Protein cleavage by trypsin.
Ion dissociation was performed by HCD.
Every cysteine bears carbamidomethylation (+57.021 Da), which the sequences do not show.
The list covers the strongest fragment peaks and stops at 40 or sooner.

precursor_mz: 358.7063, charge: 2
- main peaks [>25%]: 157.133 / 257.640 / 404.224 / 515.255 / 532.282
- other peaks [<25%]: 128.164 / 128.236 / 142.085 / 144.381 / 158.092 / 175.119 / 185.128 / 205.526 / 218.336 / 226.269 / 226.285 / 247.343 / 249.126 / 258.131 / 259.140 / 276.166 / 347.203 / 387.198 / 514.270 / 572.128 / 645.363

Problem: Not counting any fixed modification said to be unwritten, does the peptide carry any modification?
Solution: Nope.

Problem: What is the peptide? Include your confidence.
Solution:
#1 ALQGATR (prob. 0.99)

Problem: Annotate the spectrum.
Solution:
175.12  y1
276.17  y2
347.20  y3
404.22  y4
532.28  y5
645.36  y6
185.13  b2
158.09  y1-NH3
259.14  y2-NH3
387.20  y4-NH3
514.27  y5-H2O
515.26  y5-NH3
257.64  y5-H2O^2
258.13  y5-NH3^2
157.13  a2

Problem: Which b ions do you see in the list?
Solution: b2.

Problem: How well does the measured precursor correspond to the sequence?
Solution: m/z calculated: 358.7061. Resulting error: +0.5 ppm.

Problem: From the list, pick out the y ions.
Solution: y1, y2, y3, y4, y5 and y6.

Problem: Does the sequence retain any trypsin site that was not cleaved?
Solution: No missed sites.